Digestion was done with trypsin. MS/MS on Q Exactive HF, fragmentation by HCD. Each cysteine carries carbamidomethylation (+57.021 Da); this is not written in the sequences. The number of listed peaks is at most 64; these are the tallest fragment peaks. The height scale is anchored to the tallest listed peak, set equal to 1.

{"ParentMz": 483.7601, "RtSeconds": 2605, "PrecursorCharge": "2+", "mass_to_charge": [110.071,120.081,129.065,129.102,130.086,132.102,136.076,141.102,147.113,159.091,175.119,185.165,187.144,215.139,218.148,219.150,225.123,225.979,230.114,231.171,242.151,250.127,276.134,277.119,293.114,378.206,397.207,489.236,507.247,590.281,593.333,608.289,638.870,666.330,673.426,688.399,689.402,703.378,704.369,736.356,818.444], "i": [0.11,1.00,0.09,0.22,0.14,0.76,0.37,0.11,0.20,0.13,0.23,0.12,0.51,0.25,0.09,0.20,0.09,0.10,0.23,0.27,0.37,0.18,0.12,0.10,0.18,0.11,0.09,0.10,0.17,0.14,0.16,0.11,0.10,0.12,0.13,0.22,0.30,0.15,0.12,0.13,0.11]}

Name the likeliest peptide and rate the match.
* TLYETQVL (0.99)

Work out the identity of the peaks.
132.102 y1; 136.076 immonium Y; 187.144 a2; 215.139 b2; 231.171 y2; 378.206 b3; 489.236 b4-H2O; 507.247 b4; 590.281 b5-H2O; 608.289 b5; 736.356 b6